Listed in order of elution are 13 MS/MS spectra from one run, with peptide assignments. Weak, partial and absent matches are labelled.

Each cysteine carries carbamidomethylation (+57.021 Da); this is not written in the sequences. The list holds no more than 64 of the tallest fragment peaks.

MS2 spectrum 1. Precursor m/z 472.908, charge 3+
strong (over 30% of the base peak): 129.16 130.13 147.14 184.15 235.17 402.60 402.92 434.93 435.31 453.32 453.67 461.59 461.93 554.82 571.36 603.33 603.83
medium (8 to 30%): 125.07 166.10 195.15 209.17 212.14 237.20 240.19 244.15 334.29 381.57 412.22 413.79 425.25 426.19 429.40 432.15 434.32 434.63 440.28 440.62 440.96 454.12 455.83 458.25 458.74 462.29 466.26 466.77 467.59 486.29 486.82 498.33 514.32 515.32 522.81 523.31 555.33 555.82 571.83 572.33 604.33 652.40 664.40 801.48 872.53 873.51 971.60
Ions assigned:
y1-H2O+ 129.16
y1+ 147.14
a2+ 184.15
b2+ 212.14
y10+++ 402.92
y11+++ 435.31
y8++ 486.29
b9++ 515.32
y9++ 554.82
b10++ 571.83
y10++ 603.33
y5+ 664.40
y6+ 801.48
y7+ 872.53
y7+ M+1 873.51
y8+ 971.60
Proposed sequence: NPPHVAHEM[Oxidation]LQK
Est. probability: 99%
Modified residues: oxidation on M9; Monoisotopic mass: 1415.6980 Da

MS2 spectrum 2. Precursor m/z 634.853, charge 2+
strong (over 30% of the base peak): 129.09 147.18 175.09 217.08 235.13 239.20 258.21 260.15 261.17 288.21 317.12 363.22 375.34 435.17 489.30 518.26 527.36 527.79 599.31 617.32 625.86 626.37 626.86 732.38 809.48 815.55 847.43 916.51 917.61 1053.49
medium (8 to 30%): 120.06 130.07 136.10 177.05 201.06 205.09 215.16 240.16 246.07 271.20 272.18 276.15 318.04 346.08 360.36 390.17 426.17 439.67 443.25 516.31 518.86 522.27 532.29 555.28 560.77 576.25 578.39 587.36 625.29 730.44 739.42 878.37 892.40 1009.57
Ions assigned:
y1-H2O+ 129.09
y1+ 147.18
y2+ 260.15
a4+ 426.17
y9++ 527.36
p-H2O++ 625.86
y7+ 815.55
b8-H2O+ 878.37
y8+ 916.51
b9+ 1009.57
y9+ 1053.49
Proposed sequence: NTHTINNTIIK
Est. probability: 99%
Modified residues: none; Monoisotopic mass: 1267.6884 Da

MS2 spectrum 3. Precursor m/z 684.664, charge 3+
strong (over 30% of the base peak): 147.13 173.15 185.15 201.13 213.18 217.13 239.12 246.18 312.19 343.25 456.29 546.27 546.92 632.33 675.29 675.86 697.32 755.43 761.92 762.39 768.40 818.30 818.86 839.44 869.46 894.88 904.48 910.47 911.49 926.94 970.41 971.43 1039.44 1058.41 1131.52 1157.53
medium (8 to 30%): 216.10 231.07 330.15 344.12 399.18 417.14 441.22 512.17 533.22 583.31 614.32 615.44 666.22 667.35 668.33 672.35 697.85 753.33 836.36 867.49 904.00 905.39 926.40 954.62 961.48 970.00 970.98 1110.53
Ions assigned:
y1+ 147.13
a2+ 173.15
b2+ 201.13
y2+ 246.18
b6++ 330.15
b4-H2O+ 399.18
b4+ 417.14
b5-H2O+ 512.17
y5+ 533.22
y14+++ 546.27
b11-H2O++ 614.32
y12++ 697.32
y13++ 761.92
y14++ 818.30
b16++ 904.00
y8+ 904.48
y8+ M+1 905.39
y16++ 926.40
y17++ 970.41
Proposed sequence: LSDTIEMTEKPHHGDDVK
Est. probability: 99%
Modified residues: none; Monoisotopic mass: 2050.9630 Da

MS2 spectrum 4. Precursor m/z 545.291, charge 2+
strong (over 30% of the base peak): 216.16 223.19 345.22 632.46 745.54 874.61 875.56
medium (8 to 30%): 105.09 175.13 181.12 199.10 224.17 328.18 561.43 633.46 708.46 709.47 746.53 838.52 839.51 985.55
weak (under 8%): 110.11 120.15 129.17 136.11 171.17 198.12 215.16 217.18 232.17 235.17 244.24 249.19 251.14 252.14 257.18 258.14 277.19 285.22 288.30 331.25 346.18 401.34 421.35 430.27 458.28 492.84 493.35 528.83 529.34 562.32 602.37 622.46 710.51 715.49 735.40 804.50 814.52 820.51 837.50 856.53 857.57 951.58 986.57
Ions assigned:
y1+ 175.13
b2-H2O+ 198.12
b2-NH3+ 199.10
b2+ 216.16
y2+ 288.30
b3-NH3+ 328.18
b3+ 345.22
y3+ 401.34
a4+ 430.27
b4+ 458.28
b5+ 529.34
y4+ 561.43
y4+ M+1 562.32
y5+ 632.46
y5+ M+1 633.46
y6+ 745.54
y6+ M+1 746.53
y7-H2O+ 856.53
y7+ 874.61
y7+ M+1 875.56
y8-NH3+ 985.55
y8-NH3+ M+1 986.57
Proposed sequence: SQEIACILR
Est. probability: 99%
Modified residues: only the fixed ones; Monoisotopic mass: 1088.5648 Da

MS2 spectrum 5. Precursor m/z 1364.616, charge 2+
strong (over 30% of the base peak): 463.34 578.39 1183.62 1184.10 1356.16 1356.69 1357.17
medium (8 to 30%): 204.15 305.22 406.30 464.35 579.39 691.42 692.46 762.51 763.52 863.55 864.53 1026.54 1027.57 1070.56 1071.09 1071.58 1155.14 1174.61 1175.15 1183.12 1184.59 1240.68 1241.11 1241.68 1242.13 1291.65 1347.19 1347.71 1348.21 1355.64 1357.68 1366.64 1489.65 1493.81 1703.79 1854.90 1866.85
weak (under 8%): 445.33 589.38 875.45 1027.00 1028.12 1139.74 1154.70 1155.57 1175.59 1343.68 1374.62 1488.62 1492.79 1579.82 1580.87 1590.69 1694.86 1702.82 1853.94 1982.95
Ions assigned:
y2+ 204.15
y3+ 305.22
y4+ 406.30
y5-H2O+ 445.33
y5+ 463.34
y5+ M+1 464.35
y6+ 578.39
y6+ M+1 579.39
b6+ 589.38
y7+ 691.42
y7+ M+1 692.46
y8+ 762.51
y8+ M+1 763.52
y9+ 863.55
b9+ 875.45
y10+ 1026.54
y19++ 1027.00
y20++ 1070.56
y11+ 1139.74
y22++ 1154.70
y23++ 1183.12
y12+ 1240.68
b14+ 1488.62
b14+ M+1 1489.65
y14+ 1492.79
y15+ 1579.82
b16+ 1702.82
y17+ 1853.94
Proposed sequence: FTDGPASAQCNSHDTLYTALDGTTGK
Est. probability: 99%
Modified residues: only the fixed ones; Monoisotopic mass: 2727.2082 Da

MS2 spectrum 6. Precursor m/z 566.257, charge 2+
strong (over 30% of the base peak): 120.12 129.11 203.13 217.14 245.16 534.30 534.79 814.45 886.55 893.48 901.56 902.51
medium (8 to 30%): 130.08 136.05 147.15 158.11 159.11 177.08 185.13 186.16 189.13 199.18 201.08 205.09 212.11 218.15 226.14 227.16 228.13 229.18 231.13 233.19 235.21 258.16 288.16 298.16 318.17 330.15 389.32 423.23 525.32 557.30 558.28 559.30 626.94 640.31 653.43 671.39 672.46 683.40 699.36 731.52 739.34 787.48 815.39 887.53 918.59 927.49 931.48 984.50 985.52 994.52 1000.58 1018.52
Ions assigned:
Imm-F 120.12
y1-H2O+ 129.11
y1+ 147.15
a2+ 177.08
b2+ 205.09
y2-H2O+ 258.16
b3+ 318.17
y3+ 423.23
p-H2O++ 557.30
y5+ 699.36
y6+ 814.45
y6+ M+1 815.39
y7+ 927.49
y8+ 984.50
b8+ 985.52
Proposed sequence: M[Oxidation]GIDFEFEK
Est. probability: 99%
Modified residues: oxidation on M1; Monoisotopic mass: 1130.4954 Da

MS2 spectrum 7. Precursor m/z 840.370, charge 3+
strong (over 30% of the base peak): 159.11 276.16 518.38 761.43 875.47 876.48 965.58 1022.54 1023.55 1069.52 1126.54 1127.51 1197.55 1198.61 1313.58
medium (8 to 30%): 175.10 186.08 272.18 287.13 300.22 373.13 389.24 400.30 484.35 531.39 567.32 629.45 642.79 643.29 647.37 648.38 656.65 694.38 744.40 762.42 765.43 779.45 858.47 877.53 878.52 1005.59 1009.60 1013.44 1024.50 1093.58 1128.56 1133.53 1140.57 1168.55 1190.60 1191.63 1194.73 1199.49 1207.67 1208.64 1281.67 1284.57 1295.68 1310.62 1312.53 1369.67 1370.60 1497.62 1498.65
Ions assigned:
Imm-W 159.11
y1+ 175.10
a2+ 272.18
y2+ 276.16
b2+ 300.22
y3+ 389.24
a3+ 400.30
y4+ 518.38
y5-H2O+ 629.45
y5+ 647.37
y5+ M+1 648.38
b5+ 694.38
y6-NH3+ 744.40
y6+ 761.43
y6+ M+1 762.42
y7-NH3+ 858.47
y7+ 875.47
y7+ M+1 876.48
b7-H2O+ 878.52
y8-NH3+ 1005.59
y8+ 1022.54
y8+ M+1 1023.55
b9+ 1126.54
b9+ M+1 1127.51
y9-NH3+ 1133.53
y10-NH3+ 1190.60
y10-NH3+ M+1 1191.63
y19-H2O++ 1194.73
y10+ 1207.67
y10+ M+1 1208.64
b10+ 1312.53
b11+ 1369.67
b11+ M+1 1370.60
b12+ 1497.62
b12+ M+1 1498.65
Proposed sequence: IWQEHSDDDWGQFNNEEITR
Est. probability: 99%
Modified residues: none; Monoisotopic mass: 2518.0785 Da

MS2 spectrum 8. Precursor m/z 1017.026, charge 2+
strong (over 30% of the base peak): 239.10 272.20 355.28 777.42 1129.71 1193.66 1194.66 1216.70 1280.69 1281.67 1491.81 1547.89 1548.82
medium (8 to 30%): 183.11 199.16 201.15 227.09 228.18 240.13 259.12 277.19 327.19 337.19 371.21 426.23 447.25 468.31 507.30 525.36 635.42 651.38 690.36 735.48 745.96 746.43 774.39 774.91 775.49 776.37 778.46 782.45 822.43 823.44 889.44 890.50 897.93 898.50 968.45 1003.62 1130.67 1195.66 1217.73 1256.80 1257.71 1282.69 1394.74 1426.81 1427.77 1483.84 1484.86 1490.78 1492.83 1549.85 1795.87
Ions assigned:
a2+ 201.15
y2+ 272.20
b4-H2O+ 355.28
y3+ 371.21
b5-H2O+ 468.31
b6-H2O+ 525.36
y5+ 635.42
b8-H2O+ 735.48
y13++ 745.96
y14++ 774.39
y6+ 782.45
y8+ 968.45
y10+ 1193.66
y10+ M+1 1194.66
y11+ 1280.69
y13+ 1490.78
y14+ 1547.89
Proposed sequence: EVGSLGPISPQSVM[Oxidation]YTVPR
Est. probability: 99%
Modified residues: oxidation on M14; Monoisotopic mass: 2032.0299 Da

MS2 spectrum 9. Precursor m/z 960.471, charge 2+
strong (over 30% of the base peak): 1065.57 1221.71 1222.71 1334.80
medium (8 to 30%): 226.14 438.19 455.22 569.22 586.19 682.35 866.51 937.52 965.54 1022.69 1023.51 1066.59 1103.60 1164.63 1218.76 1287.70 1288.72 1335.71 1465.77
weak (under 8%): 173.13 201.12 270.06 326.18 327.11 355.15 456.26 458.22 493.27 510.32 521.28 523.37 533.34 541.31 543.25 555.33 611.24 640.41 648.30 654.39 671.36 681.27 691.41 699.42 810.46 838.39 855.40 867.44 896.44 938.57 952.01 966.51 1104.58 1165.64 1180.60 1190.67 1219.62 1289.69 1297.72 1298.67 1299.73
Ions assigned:
b3+ 226.14
b5-NH3+ 438.19
b5+ 455.22
y5+ 533.34
b6-NH3+ 569.22
b6+ 586.19
a7+ 671.36
b7-H2O+ 681.27
b7-NH3+ 682.35
b7+ 699.42
b9-NH3+ 838.39
b9+ 855.40
y8+ 866.51
y8+ M+1 867.44
y17++ 896.44
y9+ 937.52
y9+ M+1 938.57
b10-H2O+ 965.54
y10+ 1065.57
y10+ M+1 1066.59
y11+ 1164.63
y11+ M+1 1165.64
y12+ 1221.71
y12+ M+1 1222.71
y13+ 1334.80
y13+ M+1 1335.71
y14+ 1465.77
Proposed sequence: AGPDNMIGVQAGFETGSLR
Est. probability: 99%
Modified residues: none; Monoisotopic mass: 1918.9207 Da

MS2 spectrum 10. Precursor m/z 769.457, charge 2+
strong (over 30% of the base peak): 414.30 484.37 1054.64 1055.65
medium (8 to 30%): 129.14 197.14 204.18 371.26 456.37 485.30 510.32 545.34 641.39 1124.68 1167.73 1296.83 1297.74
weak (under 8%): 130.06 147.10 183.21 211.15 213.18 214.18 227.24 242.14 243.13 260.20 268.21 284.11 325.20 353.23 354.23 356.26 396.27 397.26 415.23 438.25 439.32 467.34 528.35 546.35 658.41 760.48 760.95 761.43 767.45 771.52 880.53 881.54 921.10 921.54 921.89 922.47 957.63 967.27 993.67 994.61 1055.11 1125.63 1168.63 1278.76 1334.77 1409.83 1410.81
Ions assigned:
y1-H2O+ 129.14
y1+ 147.10
y2+ 204.18
b2+ 242.14
b3-H2O+ 353.23
b3-NH3+ 354.23
b3+ 371.26
y4-H2O+ 396.27
y4-NH3+ 397.26
y4+ 414.30
y4+ M+1 415.23
a4+ 456.37
b4-NH3+ 467.34
b4+ 484.37
b4+ M+1 485.30
y5-NH3+ 528.35
y5+ 545.34
y5+ M+1 546.35
y6-NH3+ 641.39
y6+ 658.41
p-H2O++ 760.48
b7+ 767.45
y7+ 771.52
b8+ 880.53
b8+ M+1 881.54
y9+ 957.63
b9+ 993.67
b9+ M+1 994.61
y10+ 1054.64
b10+ 1124.68
b10+ M+1 1125.63
y11+ 1167.73
y11+ M+1 1168.63
y12-H2O+ 1278.76
y12+ 1296.83
y12+ M+1 1297.74
b12+ 1334.77
y13+ 1409.83
y13+ M+1 1410.81
Proposed sequence: KIEIPADIIMPIGK
Est. probability: 99%
Modified residues: none; Monoisotopic mass: 1536.8949 Da

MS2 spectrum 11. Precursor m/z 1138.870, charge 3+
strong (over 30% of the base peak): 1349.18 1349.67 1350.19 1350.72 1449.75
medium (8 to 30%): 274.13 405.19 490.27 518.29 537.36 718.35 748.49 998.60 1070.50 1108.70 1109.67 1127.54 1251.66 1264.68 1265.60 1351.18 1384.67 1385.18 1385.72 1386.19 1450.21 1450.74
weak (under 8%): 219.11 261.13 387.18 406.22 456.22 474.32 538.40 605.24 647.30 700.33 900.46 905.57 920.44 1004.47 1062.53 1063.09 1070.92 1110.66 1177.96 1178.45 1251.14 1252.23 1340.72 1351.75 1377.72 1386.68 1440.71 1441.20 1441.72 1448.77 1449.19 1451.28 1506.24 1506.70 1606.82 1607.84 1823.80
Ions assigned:
b3+ 274.13
b4-H2O+ 387.18
b4+ 405.19
b4+ M+1 406.22
y7++ 456.22
a5+ 490.27
b5+ 518.29
b6+ 647.30
b7-H2O+ 700.33
b7+ 718.35
y6+ 748.49
y8+ 998.60
y19++ 1062.53
y22++ 1251.14
y10+ 1264.68
y10+ M+1 1265.60
y24++ 1349.18
y11+ 1377.72
y25++ 1384.67
y12+ 1448.77
y26++ 1449.19
y14+ 1606.82
y14+ M+1 1607.84
Proposed sequence: SGEMIEAPVFTEGMISEASAIHESYPEYLAR
Est. probability: 99%
Modified residues: none; Monoisotopic mass: 3413.5796 Da

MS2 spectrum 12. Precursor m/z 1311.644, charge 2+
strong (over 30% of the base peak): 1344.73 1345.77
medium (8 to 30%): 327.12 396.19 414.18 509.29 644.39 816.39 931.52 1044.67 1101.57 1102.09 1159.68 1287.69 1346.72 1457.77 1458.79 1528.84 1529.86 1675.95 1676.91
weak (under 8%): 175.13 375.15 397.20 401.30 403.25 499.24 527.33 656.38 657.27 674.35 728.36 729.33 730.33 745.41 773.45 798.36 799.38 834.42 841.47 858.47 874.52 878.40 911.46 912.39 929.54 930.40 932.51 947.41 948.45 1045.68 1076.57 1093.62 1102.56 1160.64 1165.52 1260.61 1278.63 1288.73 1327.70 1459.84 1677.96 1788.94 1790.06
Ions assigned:
y1+ 175.13
y3+ 401.30
b4-H2O+ 403.25
y5+ 644.39
b7-NH3+ 730.33
y6+ 773.45
b8-H2O+ 816.39
b8+ 834.42
y7+ 874.52
y8+ 931.52
y8+ M+1 932.51
b9+ 947.41
y9+ 1044.67
y9+ M+1 1045.68
b10-H2O+ 1076.57
y20++ 1101.57
y10+ 1159.68
y10+ M+1 1160.64
b11+ 1165.52
b12-H2O+ 1260.61
b12+ 1278.63
y11+ 1287.69
y11+ M+1 1288.73
y12-NH3+ 1327.70
y12+ 1344.73
y12+ M+1 1345.77
y13+ 1457.77
y13+ M+1 1458.79
y14+ 1528.84
y14+ M+1 1529.86
y15+ 1675.95
y15+ M+1 1676.91
y16+ 1788.94
y16+ M+1 1790.06
Proposed sequence: ESGFPDNSIFAIGQDLGTENEIIR
Est. probability: 99%
Modified residues: none; Monoisotopic mass: 2621.2609 Da

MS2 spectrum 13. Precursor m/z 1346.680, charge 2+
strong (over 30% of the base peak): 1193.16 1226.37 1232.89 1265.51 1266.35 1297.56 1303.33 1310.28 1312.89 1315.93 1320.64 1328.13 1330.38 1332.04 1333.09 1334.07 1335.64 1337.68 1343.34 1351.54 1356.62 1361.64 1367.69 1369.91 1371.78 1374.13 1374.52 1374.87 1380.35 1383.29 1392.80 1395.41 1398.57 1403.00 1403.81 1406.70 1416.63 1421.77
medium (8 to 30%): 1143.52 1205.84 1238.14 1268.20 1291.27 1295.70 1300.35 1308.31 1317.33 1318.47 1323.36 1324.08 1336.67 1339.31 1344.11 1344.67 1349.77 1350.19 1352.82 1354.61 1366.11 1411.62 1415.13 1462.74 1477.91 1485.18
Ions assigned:
b10-NH3+ 1143.52
p-H2O++ 1337.68
y13+ 1403.81
Proposed sequence: LSNLYGFSFMEPSVLESLSTLETK
Est. probability: 60%

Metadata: The analysed material came from Nitrosopumilus maritimus SCM1. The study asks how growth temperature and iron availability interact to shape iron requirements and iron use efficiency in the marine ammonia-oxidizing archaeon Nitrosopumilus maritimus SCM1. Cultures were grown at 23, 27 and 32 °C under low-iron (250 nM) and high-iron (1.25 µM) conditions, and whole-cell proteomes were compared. Sample conditions: strain: SCM1; material: whole cells; medium: trace metal clean medium with 1 mM ammonia. Digest: trypsin. Source instrument: Orbitrap Fusion. Low-resolution MS/MS; allow 0.5 m/z on fragment masses.